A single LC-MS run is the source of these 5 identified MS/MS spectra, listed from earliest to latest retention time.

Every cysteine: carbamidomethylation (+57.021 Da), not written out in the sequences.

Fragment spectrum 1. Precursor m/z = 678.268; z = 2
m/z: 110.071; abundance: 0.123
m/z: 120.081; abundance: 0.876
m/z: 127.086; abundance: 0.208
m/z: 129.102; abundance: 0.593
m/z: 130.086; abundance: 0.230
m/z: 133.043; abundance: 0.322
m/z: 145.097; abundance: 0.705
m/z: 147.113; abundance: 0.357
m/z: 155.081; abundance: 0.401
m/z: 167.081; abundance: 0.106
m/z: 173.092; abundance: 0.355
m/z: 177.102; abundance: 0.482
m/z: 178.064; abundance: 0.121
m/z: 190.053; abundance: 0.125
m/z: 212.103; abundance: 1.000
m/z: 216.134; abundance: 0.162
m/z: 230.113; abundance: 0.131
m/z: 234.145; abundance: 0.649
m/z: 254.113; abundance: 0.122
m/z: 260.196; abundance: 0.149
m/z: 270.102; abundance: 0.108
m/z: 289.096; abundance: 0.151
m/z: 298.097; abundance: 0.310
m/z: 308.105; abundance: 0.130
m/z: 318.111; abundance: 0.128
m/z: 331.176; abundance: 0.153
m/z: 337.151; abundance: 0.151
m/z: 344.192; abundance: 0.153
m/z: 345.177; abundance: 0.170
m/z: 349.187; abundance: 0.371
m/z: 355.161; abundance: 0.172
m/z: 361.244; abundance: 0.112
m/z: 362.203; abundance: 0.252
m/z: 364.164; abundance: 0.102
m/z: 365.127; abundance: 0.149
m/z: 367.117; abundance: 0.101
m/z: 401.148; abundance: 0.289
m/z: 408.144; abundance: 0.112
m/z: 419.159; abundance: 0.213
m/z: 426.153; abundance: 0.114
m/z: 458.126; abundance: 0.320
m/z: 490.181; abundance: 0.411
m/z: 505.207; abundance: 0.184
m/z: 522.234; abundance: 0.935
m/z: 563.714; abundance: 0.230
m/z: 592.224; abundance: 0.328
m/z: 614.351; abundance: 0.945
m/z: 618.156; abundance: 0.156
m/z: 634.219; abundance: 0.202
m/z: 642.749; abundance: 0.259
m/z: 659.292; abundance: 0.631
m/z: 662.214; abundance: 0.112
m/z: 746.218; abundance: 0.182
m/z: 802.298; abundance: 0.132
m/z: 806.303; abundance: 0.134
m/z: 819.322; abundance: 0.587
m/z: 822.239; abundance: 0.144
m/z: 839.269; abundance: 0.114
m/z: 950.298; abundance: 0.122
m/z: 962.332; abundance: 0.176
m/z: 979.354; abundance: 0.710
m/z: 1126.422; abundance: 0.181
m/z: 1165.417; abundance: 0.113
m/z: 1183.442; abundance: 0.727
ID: ATGFCCHCQSK [0.99]
Modifications: only the fixed ones
Cleavages seen: 10 of 10
Source protein: Nidogen-2 (NID2, Q14112)
Order not fixed by the main ion series: none
Interpreted peaks: 147.11 = y_1, 234.15 = y_2, 362.20 = y_3, 522.23 = y_4, 659.29 = y_5, 819.32 = y_6, 979.35 = y_7, 490.18 = y_7^2, 1126.42 = y_8, 563.71 = y_8^2, 1183.44 = y_9, 592.22 = y_9^2, 642.75 = y_10^2, 173.09 = b_2, 230.11 = b_3, 129.10 = y_1-18, 130.09 = y_1-17, 216.13 = y_2-18, 344.19 = y_3-18, 345.18 = y_3-17, 505.21 = y_4-17, 802.30 = y_6-17, 962.33 = y_7-17, 155.08 = b_2-18, 212.10 = b_3-18, 145.10 = a_2, 270.10 = internal CH-28, 289.10 = internal CQ, 298.10 = internal CH, 308.11 = internal FC, 365.13 = internal GFC, 426.15 = internal HCQ, 458.13 = internal CCH, 618.16 = internal CCHC, 110.07 = immonium H, 120.08 = immonium F, 133.04 = immonium C(cam)

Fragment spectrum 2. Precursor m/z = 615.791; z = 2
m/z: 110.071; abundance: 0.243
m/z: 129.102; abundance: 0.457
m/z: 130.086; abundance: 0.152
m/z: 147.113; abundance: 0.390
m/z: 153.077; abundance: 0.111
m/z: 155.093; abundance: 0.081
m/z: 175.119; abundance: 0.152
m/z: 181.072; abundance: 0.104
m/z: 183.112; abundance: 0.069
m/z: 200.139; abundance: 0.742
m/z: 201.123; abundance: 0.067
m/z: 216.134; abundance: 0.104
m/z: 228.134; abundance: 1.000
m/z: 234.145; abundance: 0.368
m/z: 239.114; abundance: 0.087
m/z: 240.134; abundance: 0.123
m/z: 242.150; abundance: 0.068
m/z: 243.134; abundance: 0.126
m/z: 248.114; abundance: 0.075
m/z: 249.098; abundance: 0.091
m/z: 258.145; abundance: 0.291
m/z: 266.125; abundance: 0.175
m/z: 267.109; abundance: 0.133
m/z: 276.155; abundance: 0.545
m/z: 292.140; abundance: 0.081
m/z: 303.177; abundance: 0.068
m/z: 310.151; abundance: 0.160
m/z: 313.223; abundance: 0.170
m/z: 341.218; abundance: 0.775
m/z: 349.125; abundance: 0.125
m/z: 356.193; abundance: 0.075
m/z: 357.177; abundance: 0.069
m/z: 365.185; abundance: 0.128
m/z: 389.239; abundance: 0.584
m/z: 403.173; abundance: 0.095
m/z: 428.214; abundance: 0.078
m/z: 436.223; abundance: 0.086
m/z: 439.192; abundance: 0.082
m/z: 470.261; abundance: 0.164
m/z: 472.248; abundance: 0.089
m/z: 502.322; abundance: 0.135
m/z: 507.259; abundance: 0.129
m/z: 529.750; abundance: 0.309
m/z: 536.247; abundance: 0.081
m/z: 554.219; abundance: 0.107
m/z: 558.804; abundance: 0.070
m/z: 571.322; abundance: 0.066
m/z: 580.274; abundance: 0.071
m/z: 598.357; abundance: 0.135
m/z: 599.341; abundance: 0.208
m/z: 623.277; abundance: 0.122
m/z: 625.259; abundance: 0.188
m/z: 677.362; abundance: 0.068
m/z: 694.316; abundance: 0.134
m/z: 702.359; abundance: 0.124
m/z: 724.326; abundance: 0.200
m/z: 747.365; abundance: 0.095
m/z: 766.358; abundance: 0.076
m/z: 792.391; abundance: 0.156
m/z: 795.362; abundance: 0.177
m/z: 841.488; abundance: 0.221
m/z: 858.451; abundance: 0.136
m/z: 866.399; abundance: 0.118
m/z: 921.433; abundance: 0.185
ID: ATHEDAVAAMSK [0.99]
Modifications: none
Cleavages seen: 11 of 11
Source protein: Heterogeneous nuclear ribonucleoprotein H (HNRNPH1, P31943)
Order not fixed by the main ion series: none
Interpreted peaks: 147.11 = y_1, 234.15 = y_2, 365.19 = y_3, 436.22 = y_4, 507.26 = y_5, 677.36 = y_7, 792.39 = y_8, 921.43 = y_9, 529.75 = y_10^2, 580.27 = y_11^2, 310.15 = b_3, 439.19 = b_4, 554.22 = b_5, 625.26 = b_6, 724.33 = b_7, 795.36 = b_8, 866.40 = b_9, 129.10 = y_1-18, 130.09 = y_1-17, 216.13 = y_2-18, 292.14 = b_3-18, 242.15 = internal AVA, 357.18 = internal DAVA, 110.07 = immonium H

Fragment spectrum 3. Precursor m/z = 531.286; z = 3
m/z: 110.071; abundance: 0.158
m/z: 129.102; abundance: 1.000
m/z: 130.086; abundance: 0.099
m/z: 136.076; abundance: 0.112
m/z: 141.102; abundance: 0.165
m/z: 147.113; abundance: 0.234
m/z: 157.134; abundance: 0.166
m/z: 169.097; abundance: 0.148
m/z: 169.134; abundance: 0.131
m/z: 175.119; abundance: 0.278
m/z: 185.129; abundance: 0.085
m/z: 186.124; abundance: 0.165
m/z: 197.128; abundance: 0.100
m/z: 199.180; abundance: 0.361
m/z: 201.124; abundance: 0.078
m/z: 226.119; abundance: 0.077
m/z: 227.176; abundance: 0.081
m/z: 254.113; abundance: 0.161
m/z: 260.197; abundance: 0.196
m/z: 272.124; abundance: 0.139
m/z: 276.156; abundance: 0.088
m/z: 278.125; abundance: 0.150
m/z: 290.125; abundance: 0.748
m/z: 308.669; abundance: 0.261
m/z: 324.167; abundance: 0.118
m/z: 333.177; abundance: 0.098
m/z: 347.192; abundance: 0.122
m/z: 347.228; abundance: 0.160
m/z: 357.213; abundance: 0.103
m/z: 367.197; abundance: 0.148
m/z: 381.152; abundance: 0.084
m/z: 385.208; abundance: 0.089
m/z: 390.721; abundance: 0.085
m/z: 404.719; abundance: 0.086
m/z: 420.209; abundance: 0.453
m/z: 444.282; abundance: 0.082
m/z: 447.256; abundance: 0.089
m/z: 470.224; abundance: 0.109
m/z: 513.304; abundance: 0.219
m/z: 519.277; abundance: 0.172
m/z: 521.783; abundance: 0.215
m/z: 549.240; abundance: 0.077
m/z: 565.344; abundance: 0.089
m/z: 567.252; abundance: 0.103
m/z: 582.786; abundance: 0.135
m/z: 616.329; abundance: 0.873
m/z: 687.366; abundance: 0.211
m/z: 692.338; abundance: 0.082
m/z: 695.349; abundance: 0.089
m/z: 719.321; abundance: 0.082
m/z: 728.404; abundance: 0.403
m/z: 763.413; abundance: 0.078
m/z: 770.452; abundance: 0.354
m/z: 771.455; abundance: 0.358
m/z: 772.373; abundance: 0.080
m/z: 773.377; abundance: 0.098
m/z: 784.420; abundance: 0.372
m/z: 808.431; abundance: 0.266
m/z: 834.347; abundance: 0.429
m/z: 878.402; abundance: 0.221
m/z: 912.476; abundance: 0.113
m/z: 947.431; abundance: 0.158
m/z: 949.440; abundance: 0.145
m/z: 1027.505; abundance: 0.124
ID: LKSVHN(deam)GAPAPVSGEK [0.99]
Modifications: deamidation on N6
Cleavages seen: 11 of 15
Source protein: Collagen alpha-3(VI) chain (COL6A3, P12111)
Order not fixed by the main ion series: L1-V4, G7-A8
Interpreted peaks: 147.11 = y_1, 276.16 = y_2, 333.18 = y_3, 420.21 = y_4, 519.28 = y_5, 616.33 = y_6, 308.67 = y_6^2, 687.37 = y_7, 784.42 = y_8, 912.48 = y_10, 1027.51 = y_11, 582.79 = y_12^2, 565.34 = b_5, 808.43 = b_8, 404.72 = b_8^2, 129.10 = y_1-18, 130.09 = y_1-17, 226.12 = internal GAP, 324.17 = internal SVH, 381.15 = internal HN(deam)GA, 470.22 = internal PVSGE, 110.07 = immonium H

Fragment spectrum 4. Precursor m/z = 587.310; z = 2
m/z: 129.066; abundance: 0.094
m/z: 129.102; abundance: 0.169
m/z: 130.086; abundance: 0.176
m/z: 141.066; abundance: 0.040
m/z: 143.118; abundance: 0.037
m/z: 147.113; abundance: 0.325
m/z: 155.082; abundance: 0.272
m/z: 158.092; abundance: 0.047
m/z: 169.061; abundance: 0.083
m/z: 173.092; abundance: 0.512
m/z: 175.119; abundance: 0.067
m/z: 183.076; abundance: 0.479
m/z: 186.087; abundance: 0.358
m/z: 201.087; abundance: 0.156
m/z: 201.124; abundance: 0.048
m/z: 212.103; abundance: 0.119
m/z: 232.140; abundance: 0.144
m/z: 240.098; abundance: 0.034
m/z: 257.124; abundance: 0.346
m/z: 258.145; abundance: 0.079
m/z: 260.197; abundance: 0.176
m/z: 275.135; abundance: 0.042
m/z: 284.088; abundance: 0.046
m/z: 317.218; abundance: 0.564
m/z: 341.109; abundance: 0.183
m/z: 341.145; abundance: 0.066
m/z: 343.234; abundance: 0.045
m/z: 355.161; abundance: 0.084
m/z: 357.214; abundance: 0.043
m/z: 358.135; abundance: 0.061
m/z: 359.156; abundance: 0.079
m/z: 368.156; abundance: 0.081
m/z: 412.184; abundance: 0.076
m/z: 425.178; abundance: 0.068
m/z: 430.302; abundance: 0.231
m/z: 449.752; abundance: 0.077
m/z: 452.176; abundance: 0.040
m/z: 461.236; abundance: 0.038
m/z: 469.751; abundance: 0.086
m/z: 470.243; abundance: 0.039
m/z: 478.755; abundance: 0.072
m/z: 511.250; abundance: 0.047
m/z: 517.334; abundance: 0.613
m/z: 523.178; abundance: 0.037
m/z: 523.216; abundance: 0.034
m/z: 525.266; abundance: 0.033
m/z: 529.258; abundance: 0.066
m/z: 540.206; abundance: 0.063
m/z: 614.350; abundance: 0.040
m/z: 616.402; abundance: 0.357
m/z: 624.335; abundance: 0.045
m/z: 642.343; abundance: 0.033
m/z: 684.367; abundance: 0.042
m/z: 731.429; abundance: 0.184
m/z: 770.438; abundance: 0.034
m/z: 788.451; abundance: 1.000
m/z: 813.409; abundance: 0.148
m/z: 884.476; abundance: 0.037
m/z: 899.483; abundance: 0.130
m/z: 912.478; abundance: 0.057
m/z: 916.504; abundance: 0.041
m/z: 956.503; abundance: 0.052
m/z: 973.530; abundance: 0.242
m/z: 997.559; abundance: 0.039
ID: EAGQGDVSIGIK [0.99]
Modifications: none
Cleavages seen: 10 of 11
Order not fixed by the main ion series: E1-A2
Interpreted peaks: 147.11 = y_1, 260.20 = y_2, 317.22 = y_3, 430.30 = y_4, 517.33 = y_5, 616.40 = y_6, 731.43 = y_7, 788.45 = y_8, 916.50 = y_9, 973.53 = y_10, 201.09 = b_2, 129.10 = y_1-18, 130.09 = y_1-17, 357.21 = y_7-18^2, 770.44 = y_8-18, 899.48 = y_9-17, 449.75 = y_9-18^2, 956.50 = y_10-17, 478.76 = y_10-17^2, 183.08 = b_2-18, 240.10 = b_3-18, 368.16 = b_4-18, 425.18 = b_5-18, 540.21 = b_6-18, 173.09 = a_2, 129.07 = internal AG, 158.09 = internal GQ-28, 186.09 = internal GQ, 201.12 = internal SI, 257.12 = internal AGQ, 258.15 = internal SIG, 358.14 = internal GQGD, 359.16 = internal GDVS

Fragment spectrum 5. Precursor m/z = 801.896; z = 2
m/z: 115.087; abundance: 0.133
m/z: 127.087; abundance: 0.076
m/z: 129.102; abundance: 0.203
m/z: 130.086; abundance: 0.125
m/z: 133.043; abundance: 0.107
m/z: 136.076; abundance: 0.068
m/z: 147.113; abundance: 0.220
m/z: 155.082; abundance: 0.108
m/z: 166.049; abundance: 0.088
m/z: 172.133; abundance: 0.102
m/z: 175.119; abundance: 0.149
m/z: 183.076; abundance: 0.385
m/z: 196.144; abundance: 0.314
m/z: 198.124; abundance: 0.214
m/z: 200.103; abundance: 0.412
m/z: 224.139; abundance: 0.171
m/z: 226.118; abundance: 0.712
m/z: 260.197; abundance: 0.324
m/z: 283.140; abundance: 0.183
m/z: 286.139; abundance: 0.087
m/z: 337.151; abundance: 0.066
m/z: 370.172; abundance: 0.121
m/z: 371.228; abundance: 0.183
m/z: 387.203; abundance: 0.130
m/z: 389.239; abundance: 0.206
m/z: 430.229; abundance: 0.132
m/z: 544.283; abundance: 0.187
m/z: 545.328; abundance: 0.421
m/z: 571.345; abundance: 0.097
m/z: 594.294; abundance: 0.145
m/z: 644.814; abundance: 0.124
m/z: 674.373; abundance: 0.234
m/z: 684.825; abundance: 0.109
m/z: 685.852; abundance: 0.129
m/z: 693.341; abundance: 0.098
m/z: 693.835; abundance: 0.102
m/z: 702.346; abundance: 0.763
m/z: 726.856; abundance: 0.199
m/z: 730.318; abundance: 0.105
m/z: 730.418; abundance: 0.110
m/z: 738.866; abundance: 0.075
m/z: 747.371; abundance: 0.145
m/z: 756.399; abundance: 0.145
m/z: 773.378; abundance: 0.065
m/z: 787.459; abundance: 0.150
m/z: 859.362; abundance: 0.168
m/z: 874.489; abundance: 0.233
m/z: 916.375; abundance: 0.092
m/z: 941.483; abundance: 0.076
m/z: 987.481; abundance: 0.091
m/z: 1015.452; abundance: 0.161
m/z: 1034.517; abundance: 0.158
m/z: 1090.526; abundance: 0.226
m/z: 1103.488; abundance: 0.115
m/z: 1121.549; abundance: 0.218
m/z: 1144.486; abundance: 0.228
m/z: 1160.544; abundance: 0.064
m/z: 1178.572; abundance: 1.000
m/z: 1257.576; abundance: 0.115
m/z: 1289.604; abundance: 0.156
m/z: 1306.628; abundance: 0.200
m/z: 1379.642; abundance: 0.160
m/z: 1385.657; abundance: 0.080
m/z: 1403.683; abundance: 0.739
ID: (carb)-RPQGSCSLEGVEIK [0.99]
Modifications: carbamylation on the N-terminus
Cleavages seen: 12 of 13
Source protein: Complement factor B (CFB, P00751)
Order not fixed by the main ion series: G10-V11
Interpreted peaks: 147.11 = y_1, 260.20 = y_2, 389.24 = y_3, 545.33 = y_5, 674.37 = y_6, 787.46 = y_7, 874.49 = y_8, 1034.52 = y_9, 1121.55 = y_10, 1178.57 = y_11, 1306.63 = y_12, 1403.68 = y_13, 702.35 = y_13^2, 129.10 = y_1-18, 130.09 = y_1-17, 371.23 = y_3-18, 1289.60 = y_12-17, 644.81 = y_12-18^2, 693.34 = y_13-18^2, 693.84 = y_13-17^2, 198.12 = internal PQ-28, 226.12 = internal PQ, 283.14 = internal PQG, 286.14 = internal EGV, 370.17 = internal PQGS, 133.04 = immonium C(cam)

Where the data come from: This one is from Homo sapiens. Experimental condition: clinical group: histologically normal; time: adult; material: gallbladder; extract: basic reversed-phase peptide fractionation; method: basic reversed-phase fractionation, LTQ Orbitrap Elite; fraction: 21. The peptide ions were fragmented by HCD.